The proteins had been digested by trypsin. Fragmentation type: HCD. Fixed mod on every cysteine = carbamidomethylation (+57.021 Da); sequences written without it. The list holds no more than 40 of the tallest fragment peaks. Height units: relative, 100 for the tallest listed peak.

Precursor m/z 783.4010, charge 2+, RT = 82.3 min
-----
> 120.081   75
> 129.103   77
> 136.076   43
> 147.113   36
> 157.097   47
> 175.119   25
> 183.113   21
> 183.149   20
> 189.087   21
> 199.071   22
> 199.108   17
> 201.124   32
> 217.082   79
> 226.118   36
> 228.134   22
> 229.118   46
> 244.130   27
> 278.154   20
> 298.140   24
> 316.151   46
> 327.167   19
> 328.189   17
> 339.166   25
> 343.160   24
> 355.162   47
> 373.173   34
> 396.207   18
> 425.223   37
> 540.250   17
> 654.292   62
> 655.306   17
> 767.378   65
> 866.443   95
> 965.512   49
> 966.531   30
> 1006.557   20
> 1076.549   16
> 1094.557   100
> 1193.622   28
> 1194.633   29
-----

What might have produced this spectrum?
GVSEVEVVINDFMK
Est. probability: 99%

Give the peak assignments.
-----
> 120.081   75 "imm. F"
> 129.103   77 "a2"
> 136.076   43 "unassigned"
> 147.113   36 "y1"
> 157.097   47 "b2"
> 175.119   25 "unassigned"
> 183.113   21 "unassigned"
> 183.149   20 "unassigned"
> 189.087   21 "int SE-CO"
> 199.071   22 "int SE-H2O"
> 199.108   17 "unassigned"
> 201.124   32 "int EV-CO"
> 217.082   79 "int SE"
> 226.118   36 "b3-H2O"
> 228.134   22 "int IN"
> 229.118   46 "int EV"
> 244.130   27 "b3"
> 278.154   20 "y2"
> 298.140   24 "int VSE-H2O"
> 316.151   46 "int VSE"
> 327.167   19 "unassigned"
> 328.189   17 "int VEV"
> 339.166   25 "unassigned"
> 343.160   24 "int IND"
> 355.162   47 "b4-H2O"
> 373.173   34 "b4"
> 396.207   18 "unassigned"
> 425.223   37 "y3"
> 540.250   17 "y4"
> 654.292   62 "y5"
> 655.306   17 "unassigned"
> 767.378   65 "y6"
> 866.443   95 "y7"
> 965.512   49 "y8"
> 966.531   30 "unassigned"
> 1006.557   20 "unassigned"
> 1076.549   16 "y9-H2O"
> 1094.557   100 "y9"
> 1193.622   28 "y10"
> 1194.633   29 "y10 M+1"
-----

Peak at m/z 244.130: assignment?
The ion b3 gives the peak at m/z 244.130; it corresponds to the first 3 residues (GVS), charge 1+.

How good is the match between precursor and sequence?
theoretical_mz=783.3976; error=+4.3 ppm.

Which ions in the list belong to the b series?
b2, b3 and b4.